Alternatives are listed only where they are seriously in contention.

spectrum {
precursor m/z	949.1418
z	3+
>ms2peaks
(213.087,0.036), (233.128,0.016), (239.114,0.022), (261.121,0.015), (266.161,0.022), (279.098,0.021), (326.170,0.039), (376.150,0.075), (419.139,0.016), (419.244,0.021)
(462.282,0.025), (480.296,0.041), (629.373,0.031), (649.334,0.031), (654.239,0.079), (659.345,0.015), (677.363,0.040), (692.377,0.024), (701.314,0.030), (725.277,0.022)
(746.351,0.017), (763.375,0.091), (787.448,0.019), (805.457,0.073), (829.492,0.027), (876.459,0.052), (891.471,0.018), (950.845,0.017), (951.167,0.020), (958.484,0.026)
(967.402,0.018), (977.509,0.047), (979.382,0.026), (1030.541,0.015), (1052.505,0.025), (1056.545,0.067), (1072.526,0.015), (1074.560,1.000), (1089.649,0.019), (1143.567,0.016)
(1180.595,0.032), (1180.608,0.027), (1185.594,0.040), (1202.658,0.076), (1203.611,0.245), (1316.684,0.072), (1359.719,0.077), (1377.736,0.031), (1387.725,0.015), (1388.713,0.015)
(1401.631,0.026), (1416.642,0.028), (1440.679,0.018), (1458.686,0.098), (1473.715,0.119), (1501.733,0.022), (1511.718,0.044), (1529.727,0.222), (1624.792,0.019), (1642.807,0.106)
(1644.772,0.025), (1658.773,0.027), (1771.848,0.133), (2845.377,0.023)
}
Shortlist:
1. KHTLPDLPYDYDALEPTINTEIMR: secure
Mods: none
Calculated monoisotopic mass: 2844.4004 Da
Matched intensity: 78%
Bond coverage: 14 of 23
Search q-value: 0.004
Protein's organism: Nematostella vectensis
Precursor neutral mass: 2844.404 Da
Stretches of unproven order: K1-H2, T3-L4, P5-D6, P8-D10, Y11-D12, T20-E21, I22-R24
Peak assignments:
| m/z | ion |
|---|---|
| 1074.560 | y9 |
| 1203.611 | y10 |
| 1529.727 | b13 |
| 1771.848 | b15 |
| 1642.807 | b14 |
| 1458.686 | b12 |
| 763.375 | y6 |
| 654.239 | internal-PYDYD |
| 376.150 | internal-PYD |
| 805.457 | b7 |
| 1316.684 | y11 |
| 1056.545 | y9-H2O |
| 876.459 | y7 |
| 977.509 | y8 |
| 1511.718 | b13-H2O |
| 480.296 | b4 |
| 1185.594 | y10-H2O |
| 326.170 | internal-LPD |
| 213.087 | internal-PD |
| 1180.595 | b10 |
| 649.334 | y5 |
| 701.314 | internal-PDLPYD |
| 462.282 | b4-H2O |
| 692.377 | b6 |
| 266.161 | b2 |
| 239.114 | internal-HT |
| 725.277 | internal-PYDYDA |
| 1501.733 | a13 |
| 419.244 | y3 |
| 279.098 | internal-YD |
| 1624.792 | b14-H2O |
| 787.448 | b7-H2O |
| 1440.679 | b12-H2O |
| 746.351 | y6-NH3 |
| 233.128 | internal-PY-CO |
| 1387.725 | y12 |
| 261.121 | internal-PY |

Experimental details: Species sampled: Nematostella vectensis. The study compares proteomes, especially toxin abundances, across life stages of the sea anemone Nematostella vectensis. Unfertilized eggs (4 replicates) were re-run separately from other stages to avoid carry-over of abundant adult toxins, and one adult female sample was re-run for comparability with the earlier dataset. Enzyme used for proteolysis: trypsin. The instrument was Q Exactive. Note that fragments of known charge are reported as if singly charged.